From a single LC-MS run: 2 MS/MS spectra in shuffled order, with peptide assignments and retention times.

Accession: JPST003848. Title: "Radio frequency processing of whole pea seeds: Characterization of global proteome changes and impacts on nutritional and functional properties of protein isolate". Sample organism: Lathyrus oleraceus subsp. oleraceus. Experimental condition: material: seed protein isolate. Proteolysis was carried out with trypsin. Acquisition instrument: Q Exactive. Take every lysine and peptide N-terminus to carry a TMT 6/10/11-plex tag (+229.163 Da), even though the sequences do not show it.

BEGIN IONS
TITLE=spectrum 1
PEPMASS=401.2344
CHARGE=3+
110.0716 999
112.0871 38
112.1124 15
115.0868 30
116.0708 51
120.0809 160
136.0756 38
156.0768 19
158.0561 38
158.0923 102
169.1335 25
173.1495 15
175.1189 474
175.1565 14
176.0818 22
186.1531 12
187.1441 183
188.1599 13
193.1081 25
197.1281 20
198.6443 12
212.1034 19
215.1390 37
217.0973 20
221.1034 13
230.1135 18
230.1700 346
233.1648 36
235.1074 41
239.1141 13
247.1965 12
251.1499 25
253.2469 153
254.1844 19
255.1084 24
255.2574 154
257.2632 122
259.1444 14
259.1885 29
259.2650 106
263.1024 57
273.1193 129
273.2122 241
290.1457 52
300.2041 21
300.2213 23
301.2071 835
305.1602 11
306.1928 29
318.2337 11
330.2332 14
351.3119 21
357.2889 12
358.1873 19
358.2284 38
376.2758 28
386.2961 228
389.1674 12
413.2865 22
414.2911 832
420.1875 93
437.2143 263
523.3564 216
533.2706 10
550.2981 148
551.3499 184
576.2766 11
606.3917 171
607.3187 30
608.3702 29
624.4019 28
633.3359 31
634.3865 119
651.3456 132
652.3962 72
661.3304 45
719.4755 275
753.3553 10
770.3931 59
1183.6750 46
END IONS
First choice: ALHTIFDR [almost certain]
Peaks accounted for:
ion	m/z
imm(H)	110.0716
imm(R-NH3)	112.0871
imm(F)	120.0809
y1-NH3	158.0923
y1	175.1189
int TI-CO	187.1441
int TI-H2O	197.1281
int TI	215.1390
int HT-H2O	221.1034
cleaved tag	230.1700
int FD-CO	235.1074
int HT	239.1141
int LH	251.1499
int FD	263.1024
y2-NH3	273.1193
a1	273.2122
y2	290.1457
b1	301.2071
a2	386.2961
b2	414.2911
y3-NH3	420.1875
y3	437.2143
a3	523.3564
y4-NH3	533.2706
y4	550.2981
b3	551.3499
a4	624.4019
y5-H2O	633.3359
b4-H2O	634.3865
y5	651.3456
b4	652.3962
y6-H2O	770.3931
Eluted at 42.4 min

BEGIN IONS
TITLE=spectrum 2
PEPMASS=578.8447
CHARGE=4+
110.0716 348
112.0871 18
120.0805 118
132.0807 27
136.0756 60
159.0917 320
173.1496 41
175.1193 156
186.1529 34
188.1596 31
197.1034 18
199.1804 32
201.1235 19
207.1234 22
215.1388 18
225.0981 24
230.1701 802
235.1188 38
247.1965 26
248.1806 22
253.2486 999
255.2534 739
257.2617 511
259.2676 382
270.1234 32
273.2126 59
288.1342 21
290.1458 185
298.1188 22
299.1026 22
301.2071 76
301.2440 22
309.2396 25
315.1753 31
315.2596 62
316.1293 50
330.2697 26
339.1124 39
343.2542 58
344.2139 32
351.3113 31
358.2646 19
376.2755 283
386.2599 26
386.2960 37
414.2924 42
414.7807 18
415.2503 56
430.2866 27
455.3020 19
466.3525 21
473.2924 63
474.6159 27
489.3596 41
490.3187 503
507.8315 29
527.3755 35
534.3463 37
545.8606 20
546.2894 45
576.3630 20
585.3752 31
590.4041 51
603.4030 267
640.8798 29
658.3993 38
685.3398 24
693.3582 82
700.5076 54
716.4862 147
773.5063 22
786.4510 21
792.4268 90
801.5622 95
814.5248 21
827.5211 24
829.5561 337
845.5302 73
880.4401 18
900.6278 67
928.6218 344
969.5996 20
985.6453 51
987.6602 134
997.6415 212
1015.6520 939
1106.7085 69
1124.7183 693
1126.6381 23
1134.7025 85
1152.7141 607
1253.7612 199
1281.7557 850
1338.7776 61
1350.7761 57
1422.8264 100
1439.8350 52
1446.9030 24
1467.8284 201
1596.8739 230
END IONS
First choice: IKEVSHEWELINK [almost certain]
Peaks accounted for:
ion	m/z
imm(H)	110.0716
imm(W)	159.0917
int SH-CO	197.1034
int SH	225.0981
cleaved tag	230.1701
int EW-CO	288.1342
int EW-H2O	298.1188
a1	315.2596
int EW	316.1293
b1	343.2542
y1-H2O	358.2646
y1	376.2755
y2-NH3	473.2924
y2	490.3187
y3	603.4030
b2	700.5076
y4	716.4862
a3	801.5622
y5-H2O	827.5211
b3	829.5561
y5	845.5302
a4	900.6278
b4	928.6218
a5	987.6602
b5-H2O	997.6415
b5	1015.6520
a6	1124.7183
b6-H2O	1134.7025
b6	1152.7141
a7	1253.7612
b7	1281.7557
a8	1439.8350
b8	1467.8284
b9	1596.8739
Eluted at 56.3 min